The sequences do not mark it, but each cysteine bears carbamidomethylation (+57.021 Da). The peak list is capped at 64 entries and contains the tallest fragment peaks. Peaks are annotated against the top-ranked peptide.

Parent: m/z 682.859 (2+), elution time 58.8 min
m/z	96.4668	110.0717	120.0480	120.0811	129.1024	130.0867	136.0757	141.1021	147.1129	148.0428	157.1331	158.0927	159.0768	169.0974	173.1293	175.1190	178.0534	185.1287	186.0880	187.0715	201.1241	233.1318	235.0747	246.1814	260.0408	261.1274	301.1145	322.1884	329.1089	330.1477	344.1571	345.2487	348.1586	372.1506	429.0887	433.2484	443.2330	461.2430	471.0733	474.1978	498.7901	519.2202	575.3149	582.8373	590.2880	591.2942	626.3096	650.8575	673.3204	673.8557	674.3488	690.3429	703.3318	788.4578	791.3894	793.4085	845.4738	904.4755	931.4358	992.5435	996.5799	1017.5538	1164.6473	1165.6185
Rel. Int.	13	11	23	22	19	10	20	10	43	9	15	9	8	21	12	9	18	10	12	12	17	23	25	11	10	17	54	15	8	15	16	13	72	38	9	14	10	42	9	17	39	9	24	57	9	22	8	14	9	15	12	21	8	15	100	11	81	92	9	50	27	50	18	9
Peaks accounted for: y1 +K at 147.1129; y5 at 575.3149; y6 +D at 690.3429; y7 +T at 791.3894; y8 +L at 904.4755; y9 +I at 1017.5538; b2 +LS at 201.1241; b3 +M[Oxidation] at 348.1586; b4 +I at 461.2430; y1-H2O at 129.1024; y1-NH3 at 130.0867; y6-NH3 at 673.3204; b3-H2O at 330.1477; b4-H2O at 443.2330; a2 at 173.1293; a4 at 433.2484; parent-CH4SO²⁺ at 650.8575; parent-H2O²⁺ at 673.8557; parent-NH3²⁺ at 674.3488
Plausible peptides:
1. LSM[Oxidation]ILTDSNNIK (secure)
Chemical formula: C57H101N15O21S
Calculated monoisotopic mass: 1363.7017 Da
Explained intensity: 41%
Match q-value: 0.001
Protein match: Lysine--tRNA ligase (WBGene00106999, A0A2A6B4U5)
Precursor neutral mass: 1363.703 Da
Order not shown by the fragments: L1-S2, S8-I11

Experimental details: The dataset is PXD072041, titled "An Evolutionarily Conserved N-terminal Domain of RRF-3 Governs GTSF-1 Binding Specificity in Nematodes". The study covers Caenorhabditis briggsae and Pristionchus pacificus. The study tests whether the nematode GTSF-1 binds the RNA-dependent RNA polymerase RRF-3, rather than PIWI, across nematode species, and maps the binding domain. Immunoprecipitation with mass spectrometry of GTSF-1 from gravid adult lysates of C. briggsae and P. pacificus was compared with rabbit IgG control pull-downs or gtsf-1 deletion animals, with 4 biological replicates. The digestion used trypsin. Instrument = Q Exactive Plus; fragmentation = HCD.